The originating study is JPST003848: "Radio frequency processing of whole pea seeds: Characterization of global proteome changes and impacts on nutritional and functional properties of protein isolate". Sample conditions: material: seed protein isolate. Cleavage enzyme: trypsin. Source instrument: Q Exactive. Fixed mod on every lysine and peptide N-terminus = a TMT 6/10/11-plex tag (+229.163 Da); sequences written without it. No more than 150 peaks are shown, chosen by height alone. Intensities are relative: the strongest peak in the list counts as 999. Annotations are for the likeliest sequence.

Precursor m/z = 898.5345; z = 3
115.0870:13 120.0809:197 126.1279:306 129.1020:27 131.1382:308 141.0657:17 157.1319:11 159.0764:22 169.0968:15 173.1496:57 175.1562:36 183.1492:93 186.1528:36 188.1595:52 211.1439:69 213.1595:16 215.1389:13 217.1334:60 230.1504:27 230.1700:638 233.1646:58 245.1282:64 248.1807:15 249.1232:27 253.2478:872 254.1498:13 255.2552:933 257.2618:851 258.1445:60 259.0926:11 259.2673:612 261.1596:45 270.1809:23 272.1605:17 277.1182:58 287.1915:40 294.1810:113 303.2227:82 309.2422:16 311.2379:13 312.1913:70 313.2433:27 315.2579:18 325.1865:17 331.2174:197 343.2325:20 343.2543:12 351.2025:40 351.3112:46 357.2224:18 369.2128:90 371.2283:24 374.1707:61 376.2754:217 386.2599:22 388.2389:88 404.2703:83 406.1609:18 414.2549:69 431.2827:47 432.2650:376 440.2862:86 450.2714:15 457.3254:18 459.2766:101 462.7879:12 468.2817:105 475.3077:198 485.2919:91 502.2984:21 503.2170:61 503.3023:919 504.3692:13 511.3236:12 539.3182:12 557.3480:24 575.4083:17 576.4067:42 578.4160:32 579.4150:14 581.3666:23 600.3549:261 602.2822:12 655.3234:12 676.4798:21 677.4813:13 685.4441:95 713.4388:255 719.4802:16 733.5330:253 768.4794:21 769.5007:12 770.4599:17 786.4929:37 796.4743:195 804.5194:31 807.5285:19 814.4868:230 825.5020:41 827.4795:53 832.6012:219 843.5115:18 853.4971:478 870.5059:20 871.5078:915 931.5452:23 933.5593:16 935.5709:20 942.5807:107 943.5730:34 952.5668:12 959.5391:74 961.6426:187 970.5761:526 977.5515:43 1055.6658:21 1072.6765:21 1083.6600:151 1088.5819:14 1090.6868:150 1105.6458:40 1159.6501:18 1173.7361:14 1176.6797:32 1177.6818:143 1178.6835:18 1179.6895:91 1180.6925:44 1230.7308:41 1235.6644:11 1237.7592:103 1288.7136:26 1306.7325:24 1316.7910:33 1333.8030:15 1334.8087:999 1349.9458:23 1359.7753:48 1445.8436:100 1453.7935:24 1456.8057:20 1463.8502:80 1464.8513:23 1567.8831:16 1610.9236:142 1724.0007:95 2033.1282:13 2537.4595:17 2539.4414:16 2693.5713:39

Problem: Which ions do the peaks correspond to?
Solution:
mz,ion
1334.81,y7
503.30,b3
871.51,b7
230.17,tag ion
970.58,b8
853.50,b7-H2O
432.27,b2
131.14,reporter ion
126.13,reporter ion
600.35,b4
713.44,b5
733.53,y2
814.49,b6
832.60,y3
376.28,y1
475.31,a3
331.22,b1
120.08,F immonium
796.47,b6-H2O
961.64,y4
1083.66,b9
1090.69,y5
1610.92,y9
294.18,internal-PLT-H2O
942.58,a8
468.28,internal-PLTGV
1237.76,y6
1445.84,y8-H2O
685.44,a5
1724.00,y10
183.15,internal-PL-CO
485.29,b3-H2O
369.21,internal-PLTG
404.27,a2
303.22,a1
1463.85,y8
959.54,internal-PFEEVK
312.19,internal-PLT
211.14,internal-PL
414.25,b2-H2O
245.13,internal-PF
503.22,internal-EPFE
374.17,internal-FEP
217.13,internal-PF-CO
258.14,internal-TGV
277.12,internal-FE
233.16,internal-IF-CO
1359.78,b11
261.16,internal-IF
1230.73,b10
2693.57,precursor
786.49,a6
1316.79,y7-H2O
249.12,internal-FE-CO
371.23,internal-LTGV
270.18,internal-GVI
1464.85,y8 isotope
581.37,internal-PLTGVI
931.55,y12-H2O++
159.08,internal-TG
1072.68,y5-H2O
1055.67,a9
406.16,internal-FEE
1159.65,b17++
843.51,a7
272.16,internal-LTG
141.07,internal-TG-H2O
213.16,internal-VI
169.10,internal-AP
254.15,internal-LTG-H2O
215.14,internal-LT
602.28,internal-PFEEV
952.57,b8-H2O
259.09,internal-EE

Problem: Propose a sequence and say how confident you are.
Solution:
1) TTAPLTGVIFEPFEEVKK [near certain, 99%]

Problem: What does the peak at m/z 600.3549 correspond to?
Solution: Ion: b4. m/z: 600.3549. Corresponds to the first 4 residues (TTAP), charge 1+.

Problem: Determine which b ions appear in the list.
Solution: b1, b2, b3, b4, b5, b6, b7, b8, b9, b10, b11 and b17.